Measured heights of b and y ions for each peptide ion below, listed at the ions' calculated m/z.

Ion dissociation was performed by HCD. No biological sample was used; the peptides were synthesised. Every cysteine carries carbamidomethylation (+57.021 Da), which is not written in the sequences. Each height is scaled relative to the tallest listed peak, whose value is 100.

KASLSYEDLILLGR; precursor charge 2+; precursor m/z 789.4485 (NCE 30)
175.119 <10> "y1"
200.139 <23> "b2"
232.140 <19> "y2"
287.171 <12> "b3"
345.224 <14> "y3"
400.255 <18> "b4"
458.309 <25> "y4"
487.287 <10> "b5"
546.308 <1> "y9^2"
571.393 <14> "y5"
650.351 <7> "b6"
684.477 <38> "y6"
779.393 <7> "b7"
799.504 <29> "y7"
894.420 <13> "b8"
928.546 <36> "y8"
1007.504 <7> "b9"
1091.609 <53> "y9"
1120.589 <11> "b10"
1178.642 <100> "y10"
1233.672 <6> "b11"
1291.726 <26> "y11"
1346.757 <3> "b12"
1378.758 <65> "y12"
1403.778 <1> "b13"
1449.795 <45> "y13"

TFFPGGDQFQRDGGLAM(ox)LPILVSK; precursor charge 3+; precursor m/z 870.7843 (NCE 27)
147.113 <4> "y1"
234.145 <12> "y2"
249.123 <75> "b2"
333.213 <3> "y3"
396.192 <16> "b3"
446.297 <6> "y4"
656.434 <11> "y6"
769.518 <4> "y7"
880.990 <5> "y16^2"
916.554 <5> "y8"
945.019 <9> "y17^2"
987.591 <4> "y9"
1031.043 <6> "y19^2"
1059.554 <11> "y20^2"
1108.081 <100> "y21^2"
1181.615 <19> "y22^2"

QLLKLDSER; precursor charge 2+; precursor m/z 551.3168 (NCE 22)
175.119 <39> "y1"
242.150 <75> "b2"
355.234 <53> "b3"
374.203 <16> "y6^2"
391.194 <79> "y3"
430.745 <42> "y7^2"
483.329 <9> "b4"
487.287 <27> "y8^2"
506.221 <45> "y4"
596.413 <10> "b5"
619.305 <95> "y5"
711.440 <30> "b6"
747.400 <73> "y6"
860.484 <100> "y7"
927.515 <11> "b8"

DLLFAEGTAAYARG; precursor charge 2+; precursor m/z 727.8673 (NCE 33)
229.118 <100> "b2"
232.140 <5> "y2"
303.178 <10> "y3"
342.202 <61> "b3"
466.241 <12> "y4"
489.271 <9> "b4"
537.278 <20> "y5"
557.270 <2> "y11^2"
560.308 <6> "b5"
608.315 <21> "y6"
689.350 <2> "b6"
709.363 <17> "y7"
766.384 <75> "y8"
895.427 <55> "y9"
966.464 <76> "y10"
1113.532 <57> "y11"
1226.616 <5> "y12"

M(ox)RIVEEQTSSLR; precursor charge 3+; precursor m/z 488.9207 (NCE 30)
175.119 <22> "y1"
258.652 <3> "b4^2"
288.203 <10> "y2"
304.144 <2> "b2"
323.173 <11> "b5^2"
375.235 <26> "y3"
387.694 <16> "b6^2"
417.228 <23> "b3"
462.267 <70> "y4"
516.296 <59> "b4"
563.315 <100> "y5"
645.339 <72> "b5"
691.373 <23> "y6"
774.381 <38> "b6"
820.416 <4> "y7"
902.440 <11> "b7"

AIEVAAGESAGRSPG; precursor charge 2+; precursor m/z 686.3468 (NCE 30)
173.092 <31> "y2"
185.128 <51> "b2"
260.124 <13> "y3"
314.171 <79> "b3"
409.194 <1> "y9^2"
413.239 <30> "b4"
416.225 <6> "y4"
444.712 <1> "y10^2"
473.247 <24> "y5"
480.231 <3> "y11^2"
484.277 <22> "b5"
529.765 <2> "y12^2"
544.284 <18> "y6"
555.314 <11> "b6"
556.788 <1> "b12^2"
594.286 <1> "y13^2"
600.304 <1> "b13^2"
612.335 <4> "b7"
631.316 <42> "y7"
741.378 <4> "b8"
760.358 <20> "y8"
817.380 <100> "y9"
828.410 <1> "b9"
888.417 <83> "y10"
956.468 <1> "b11"
959.454 <80> "y11"
1058.522 <24> "y12"
1112.569 <11> "b12"
1187.565 <15> "y13"
1199.601 <12> "b13"

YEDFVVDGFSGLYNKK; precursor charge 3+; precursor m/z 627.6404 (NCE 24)
147.113 <6> "y1"
275.208 <3> "y2"
293.113 <39> "b2"
405.229 <3> "y7^2"
408.140 <14> "b3"
507.274 <8> "y9^2"
555.209 <2> "b4"
564.788 <9> "y10^2"
614.322 <26> "y11^2"
654.277 <3> "b5"
663.856 <19> "y12^2"
722.420 <4> "y6"
737.390 <27> "y13^2"
794.904 <100> "y14^2"
809.452 <10> "y7"
859.425 <22> "y15^2"
1013.541 <6> "y9"
1128.568 <6> "y10"
1227.637 <3> "y11"

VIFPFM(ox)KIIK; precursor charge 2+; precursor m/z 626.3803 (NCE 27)
147.113 <8> "y1"
213.160 <54> "b2"
260.197 <4> "y2"
360.228 <11> "b3"
373.281 <1> "y3"
398.243 <1> "y6^2"
446.770 <33> "y7^2"
457.281 <1> "b4"
496.786 <1> "b8^2"
501.376 <1> "y4"
520.304 <100> "y8^2"
576.846 <7> "y9^2"
648.411 <2> "y5"
751.385 <1> "b6"
795.480 <4> "y6"
879.480 <1> "b7"
892.532 <56> "y7"
992.564 <4> "b8"
1039.601 <33> "y8"
1105.648 <4> "b9"
1152.685 <1> "y9"

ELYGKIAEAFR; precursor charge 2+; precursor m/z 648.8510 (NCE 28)
175.119 <8> "y1"
243.134 <36> "b2"
322.187 <4> "y2"
393.224 <18> "y3"
406.197 <8> "b3"
417.745 <7> "y7^2"
446.256 <16> "y8^2"
463.219 <4> "b4"
522.267 <14> "y4"
527.788 <100> "y9^2"
584.330 <22> "y10^2"
591.314 <6> "b5"
593.304 <60> "y5"
704.398 <13> "b6"
706.388 <78> "y6"
775.435 <4> "b7"
834.483 <17> "y7"
891.505 <57> "y8"
904.477 <3> "b8"
975.515 <1> "b9"
1054.568 <36> "y9"
1122.583 <2> "b10"

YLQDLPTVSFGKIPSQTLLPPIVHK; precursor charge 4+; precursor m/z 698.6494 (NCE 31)
147.113 <5> "y1"
277.155 <11> "b2"
284.172 <9> "y2"
297.192 <2> "y5^2"
345.719 <20> "y6^2"
383.240 <5> "y3"
402.261 <2> "y7^2"
405.213 <4> "b3"
520.240 <11> "b4"
593.377 <14> "y5"
633.324 <16> "b5"
665.398 <3> "y12^2"
690.430 <100> "y6"
731.901 <1> "b13^2"
803.514 <16> "y7"
814.498 <2> "y15^2"
888.033 <1> "y16^2"
916.598 <5> "y8"
930.493 <5> "b8"
931.549 <6> "y17^2"
938.496 <3> "b17^2"
1017.646 <3> "y9"
1080.133 <5> "y20^2"
1329.789 <6> "y12"
1462.794 <2> "b13"

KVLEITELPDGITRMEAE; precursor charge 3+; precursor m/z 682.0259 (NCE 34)
148.060 <100> "y1"
219.098 <37> "y2"
228.171 <6> "b2"
341.255 <9> "b3"
342.718 <2> "b6^2"
470.297 <17> "b4"
479.181 <3> "y4"
559.761 <78> "y10^2"
583.381 <26> "b5"
616.303 <5> "y11^2"
635.282 <12> "y5"
684.429 <13> "b6"
736.329 <70> "y6"
783.448 <3> "b14^2"
813.472 <75> "b7"
849.413 <11> "y7"
906.435 <64> "y8"
913.490 <6> "b16^2"
926.556 <40> "b8"
949.009 <3> "b17^2"
1021.462 <44> "y9"
1118.515 <62> "y10"
1195.657 <5> "b11"

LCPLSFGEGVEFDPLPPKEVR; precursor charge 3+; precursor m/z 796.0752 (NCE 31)
175.119 <8> "y1"
274.122 <64> "b2"
274.187 <14> "y2"
363.219 <40> "y6^2"
371.175 <7> "b3"
468.287 <16> "y8^2"
484.259 <3> "b4"
525.801 <3> "y9^2"
599.335 <3> "y10^2"
628.378 <9> "y5"
663.856 <6> "y11^2"
725.430 <78> "y6"
741.901 <13> "y13^2"
806.422 <6> "y14^2"
834.933 <23> "y15^2"
838.515 <4> "y7"
908.467 <22> "y16^2"
935.567 <65> "y8"
951.983 <42> "y17^2"
1008.525 <12> "y18^2"
1050.594 <10> "y9"
1057.052 <100> "y19^2"
1197.663 <9> "y10"
1326.705 <7> "y11"
1482.795 <4> "y13"
1668.859 <4> "y15"

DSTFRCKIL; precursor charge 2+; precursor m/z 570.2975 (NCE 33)
132.102 <8> "y1"
203.066 <17> "b2"
245.186 <21> "y2"
304.114 <3> "b3"
373.281 <2> "y3"
418.744 <1> "y6^2"
448.208 <8> "b7^2"
469.268 <8> "y7^2"
504.750 <100> "b8^2"
512.784 <12> "y8^2"
607.283 <13> "b5"
689.413 <8> "y5"
767.314 <11> "b6"
836.481 <14> "y6"
895.409 <88> "b7"
937.529 <13> "y7"
1008.493 <4> "b8"
1024.561 <1> "y8"